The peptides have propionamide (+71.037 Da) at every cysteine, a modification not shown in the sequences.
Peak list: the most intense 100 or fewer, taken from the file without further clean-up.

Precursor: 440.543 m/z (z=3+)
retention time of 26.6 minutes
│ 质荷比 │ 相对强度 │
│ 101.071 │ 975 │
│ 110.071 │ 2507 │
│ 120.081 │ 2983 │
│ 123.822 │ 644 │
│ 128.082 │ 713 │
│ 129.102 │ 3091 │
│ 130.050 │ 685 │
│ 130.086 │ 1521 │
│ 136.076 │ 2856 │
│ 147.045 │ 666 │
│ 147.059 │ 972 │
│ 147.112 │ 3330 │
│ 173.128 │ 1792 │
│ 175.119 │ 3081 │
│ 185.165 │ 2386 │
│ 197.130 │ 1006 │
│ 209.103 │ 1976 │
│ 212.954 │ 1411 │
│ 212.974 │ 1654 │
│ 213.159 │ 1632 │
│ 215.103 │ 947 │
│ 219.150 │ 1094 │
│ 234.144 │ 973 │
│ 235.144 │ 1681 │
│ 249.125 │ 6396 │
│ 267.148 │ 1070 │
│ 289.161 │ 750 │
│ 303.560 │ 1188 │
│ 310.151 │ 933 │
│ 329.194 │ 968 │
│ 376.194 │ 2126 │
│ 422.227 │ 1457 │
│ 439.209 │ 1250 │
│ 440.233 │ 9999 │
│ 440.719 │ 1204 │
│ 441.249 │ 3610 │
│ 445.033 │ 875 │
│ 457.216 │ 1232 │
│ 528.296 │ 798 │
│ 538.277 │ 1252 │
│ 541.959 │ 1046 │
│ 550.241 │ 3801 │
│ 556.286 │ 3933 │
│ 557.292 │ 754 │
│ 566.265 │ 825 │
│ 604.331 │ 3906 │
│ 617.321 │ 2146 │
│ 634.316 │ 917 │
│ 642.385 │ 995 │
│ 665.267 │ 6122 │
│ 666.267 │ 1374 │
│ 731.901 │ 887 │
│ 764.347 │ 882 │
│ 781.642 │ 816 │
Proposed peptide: AHTFVVDCSNR (very strong)
PTMs: only the fixed ones
Theoretical neutral mass: 1318.6088 Da
Backbone bonds with an ion: 9 of 10
Source protein: Estradiol 17-beta-dehydrogenase 11 (HSD17B11, Q2KIS5)
Species: Bos taurus
Residues whose order the peaks leave open: A1-H2
Ions assigned:
- Imm-H, 110.071
- Imm-F, 120.081
- y1, 175.119
- b2, 209.103
- y2, 289.161
- b3, 310.151
- y3, 376.194
- b4, 457.216
- a5, 528.296
- b5-18, 538.277
- y4, 550.241
- b5, 556.286
- b5+i, 557.292
- y5, 665.267
- y5+i, 666.267
- y6, 764.347

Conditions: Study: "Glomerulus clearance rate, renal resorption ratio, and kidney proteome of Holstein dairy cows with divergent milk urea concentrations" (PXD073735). Taxonomy: Bos taurus. Recorded for this sample: strain: German Holstein; material: kidney cortex and medulla; medium: total mixed ration, 15% crude protein. Proteolysis was carried out with trypsin. Acquired on Q Exactive HF.